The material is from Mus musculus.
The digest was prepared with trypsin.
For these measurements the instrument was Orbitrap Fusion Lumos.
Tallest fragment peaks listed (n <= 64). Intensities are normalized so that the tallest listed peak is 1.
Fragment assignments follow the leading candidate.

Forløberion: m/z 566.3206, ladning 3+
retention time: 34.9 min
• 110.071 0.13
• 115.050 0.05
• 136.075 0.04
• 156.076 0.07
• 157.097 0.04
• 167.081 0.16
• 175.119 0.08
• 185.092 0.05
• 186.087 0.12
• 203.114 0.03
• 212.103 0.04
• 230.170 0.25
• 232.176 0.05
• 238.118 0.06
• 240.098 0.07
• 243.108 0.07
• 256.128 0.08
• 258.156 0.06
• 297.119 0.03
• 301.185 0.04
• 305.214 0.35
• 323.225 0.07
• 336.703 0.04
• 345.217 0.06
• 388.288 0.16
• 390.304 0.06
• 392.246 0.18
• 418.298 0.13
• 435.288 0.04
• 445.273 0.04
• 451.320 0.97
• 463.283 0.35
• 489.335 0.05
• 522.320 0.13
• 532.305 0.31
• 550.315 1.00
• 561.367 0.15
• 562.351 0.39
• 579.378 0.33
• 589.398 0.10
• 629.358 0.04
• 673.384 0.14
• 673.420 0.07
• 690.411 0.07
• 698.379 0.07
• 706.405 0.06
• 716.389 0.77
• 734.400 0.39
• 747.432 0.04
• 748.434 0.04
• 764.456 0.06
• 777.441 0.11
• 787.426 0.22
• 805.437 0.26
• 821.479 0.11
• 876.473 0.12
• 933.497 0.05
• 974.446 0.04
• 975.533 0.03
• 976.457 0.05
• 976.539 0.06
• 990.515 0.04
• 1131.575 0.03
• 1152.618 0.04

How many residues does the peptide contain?
12 amino acid residues.

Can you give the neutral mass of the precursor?
By the relation M = (m/z − 1.00728) × 3, M is 1695.940 Da.

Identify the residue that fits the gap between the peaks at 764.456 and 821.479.
The separation is 57.023, consistent with glycine (G) at residue mass 57.021.

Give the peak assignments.
451.320 [y1], 579.378 [y2], 764.456 [y4], 821.479 [y5], 392.246 [b1], 463.283 [b2], 550.315 [b3], 734.400 [b5], 805.437 [b6], 876.473 [b7], 933.497 [b8], 990.515 [b9], 561.367 [y2-H2O], 562.351 [y2-NH3], 690.411 [y3-NH3], 747.432 [y4-NH3], 445.273 [b2-H2O], 532.305 [b3-H2O], 629.358 [b4-H2O], 716.389 [b5-H2O], 787.426 [b6-H2O], 435.288 [a2], 522.320 [a3], 706.405 [a5], 777.441 [a6], 115.050 [internal GG], 157.097 [internal SP-CO], 167.081 [internal SP-H2O], 185.092 [internal SP], 186.087 [internal GQ], 238.118 [internal ASP-H2O], 243.108 [internal GGQ], 256.128 [internal ASP], 305.214 [intact tag]

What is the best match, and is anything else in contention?
#1 [TMTpro]-SASPSAAGGQQK[TMTpro] (very strong, 99%)

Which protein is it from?
Zinc finger protein 800 (Znf800, Q0VEE6), residues 458 to 469.